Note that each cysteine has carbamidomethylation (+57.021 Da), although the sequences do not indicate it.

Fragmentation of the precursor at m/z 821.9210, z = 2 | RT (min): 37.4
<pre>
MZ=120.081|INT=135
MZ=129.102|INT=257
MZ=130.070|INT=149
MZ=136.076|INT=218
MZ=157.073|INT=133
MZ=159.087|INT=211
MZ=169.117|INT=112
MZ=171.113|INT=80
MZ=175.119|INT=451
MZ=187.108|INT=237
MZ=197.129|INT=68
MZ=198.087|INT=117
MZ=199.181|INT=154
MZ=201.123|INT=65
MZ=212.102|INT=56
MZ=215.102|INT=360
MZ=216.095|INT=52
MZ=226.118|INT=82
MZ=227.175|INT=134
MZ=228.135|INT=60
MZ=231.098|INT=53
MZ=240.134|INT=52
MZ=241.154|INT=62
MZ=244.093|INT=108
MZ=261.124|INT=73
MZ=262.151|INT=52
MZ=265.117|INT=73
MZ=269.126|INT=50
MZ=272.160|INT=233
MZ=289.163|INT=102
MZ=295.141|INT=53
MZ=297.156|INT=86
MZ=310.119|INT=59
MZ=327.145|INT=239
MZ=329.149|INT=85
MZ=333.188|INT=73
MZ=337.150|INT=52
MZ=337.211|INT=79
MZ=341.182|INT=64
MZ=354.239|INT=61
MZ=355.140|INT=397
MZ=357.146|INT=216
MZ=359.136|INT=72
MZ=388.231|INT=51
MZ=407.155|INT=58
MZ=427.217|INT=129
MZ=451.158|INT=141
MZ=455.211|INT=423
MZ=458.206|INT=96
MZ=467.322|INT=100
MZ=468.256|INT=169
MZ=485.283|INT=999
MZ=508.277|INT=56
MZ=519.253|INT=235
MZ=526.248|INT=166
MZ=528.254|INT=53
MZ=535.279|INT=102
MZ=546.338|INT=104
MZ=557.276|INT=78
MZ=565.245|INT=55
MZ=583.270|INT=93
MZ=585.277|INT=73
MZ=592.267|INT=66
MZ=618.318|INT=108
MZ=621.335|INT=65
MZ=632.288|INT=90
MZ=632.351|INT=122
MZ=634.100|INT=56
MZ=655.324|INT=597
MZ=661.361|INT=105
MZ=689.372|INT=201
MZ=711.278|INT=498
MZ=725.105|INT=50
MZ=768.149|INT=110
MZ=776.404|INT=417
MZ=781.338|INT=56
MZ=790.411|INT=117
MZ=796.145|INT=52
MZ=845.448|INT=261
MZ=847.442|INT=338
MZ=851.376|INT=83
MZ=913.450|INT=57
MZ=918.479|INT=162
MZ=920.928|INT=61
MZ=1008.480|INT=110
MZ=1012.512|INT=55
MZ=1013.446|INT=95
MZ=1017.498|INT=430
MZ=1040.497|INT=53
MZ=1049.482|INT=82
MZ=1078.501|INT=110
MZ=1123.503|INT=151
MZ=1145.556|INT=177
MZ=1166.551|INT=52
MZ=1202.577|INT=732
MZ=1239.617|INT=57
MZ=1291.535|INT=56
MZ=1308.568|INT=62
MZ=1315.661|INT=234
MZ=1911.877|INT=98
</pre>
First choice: DVIIGQGDNLVGEASR
Est. probability: 0.99
PTMs: none; Molecular formula: C68H115N21O26; Cleavages seen: 11 of 15; Protein match: NAD(P)-binding domain-containing protein (LOC112295347, A0A2K1IZZ3); Protein positions: 282-297; Residues whose order the peaks leave open: D1-V2, G7-D8, N9-L10, G12-E13
Ions assigned: 175.119 -> y1, 187.108 -> a2, 215.102 -> b2, 262.151 -> y2, 333.188 -> y3, 519.253 -> y5, 618.318 -> y6, 845.448 -> y8, 1017.498 -> y10, 1145.556 -> y11, 1202.577 -> y12, 1315.661 -> y13

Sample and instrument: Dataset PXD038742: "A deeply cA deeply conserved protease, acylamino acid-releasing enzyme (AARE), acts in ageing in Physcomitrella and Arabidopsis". Sample conditions: organism: Physcomitrella patens. The digest was prepared with trypsin. MS instrument: Q Exactive.